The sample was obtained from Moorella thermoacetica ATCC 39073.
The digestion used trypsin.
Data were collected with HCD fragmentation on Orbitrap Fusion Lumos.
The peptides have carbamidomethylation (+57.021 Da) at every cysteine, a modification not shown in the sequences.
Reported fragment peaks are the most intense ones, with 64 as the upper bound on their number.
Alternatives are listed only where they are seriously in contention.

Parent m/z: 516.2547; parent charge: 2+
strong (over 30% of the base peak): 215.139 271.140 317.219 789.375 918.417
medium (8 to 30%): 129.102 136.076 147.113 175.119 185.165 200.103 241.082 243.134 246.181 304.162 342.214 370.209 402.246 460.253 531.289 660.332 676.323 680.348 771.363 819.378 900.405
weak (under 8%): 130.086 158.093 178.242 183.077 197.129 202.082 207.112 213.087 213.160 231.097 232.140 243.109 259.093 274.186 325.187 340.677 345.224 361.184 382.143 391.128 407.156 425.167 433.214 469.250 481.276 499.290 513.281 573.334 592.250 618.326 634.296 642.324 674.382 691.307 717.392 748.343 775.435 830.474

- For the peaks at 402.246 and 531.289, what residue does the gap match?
  The step is 129.043; glutamate (E) has residue mass 129.043 and matches it.

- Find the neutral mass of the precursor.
  The neutral mass is 1030.495 Da, from (m/z − 1.00728) × 2.

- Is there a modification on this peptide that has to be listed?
  Negative.

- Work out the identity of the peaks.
    175.119 y1 +R
  345.224 y3 +GI
  402.246 y4 +G
  531.289 y5 +E
  660.332 y6 +E
  789.375 y7 +E
  918.417 y8 +E
  243.134 b2 +LE
  158.093 y1-NH3
  513.281 y5-H2O
  642.324 y6-H2O
  771.363 y7-H2O
  900.405 y8-H2O
  215.139 a2
  231.097 int(EE-CO)
  241.082 int(EE-H2O)
  259.093 int(EE)

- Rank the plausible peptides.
  LEEEEGGIR
Confidence: secure, 99%
Runners-up: nothing close

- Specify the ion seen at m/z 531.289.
  m/z: 531.289 | Ion: y5 | Description: the last 5 residues (EGGIR), charge 1+

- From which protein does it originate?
  UDP-N-acetylglucosamine 1-carboxyvinyltransferase (murA, Q2RFY2), residues 275 to 283; it is shared, with other genes numbering 1.

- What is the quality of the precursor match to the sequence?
  Theory gives m/z 516.2538; the error is then +1.7 ppm.

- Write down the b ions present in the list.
  b2.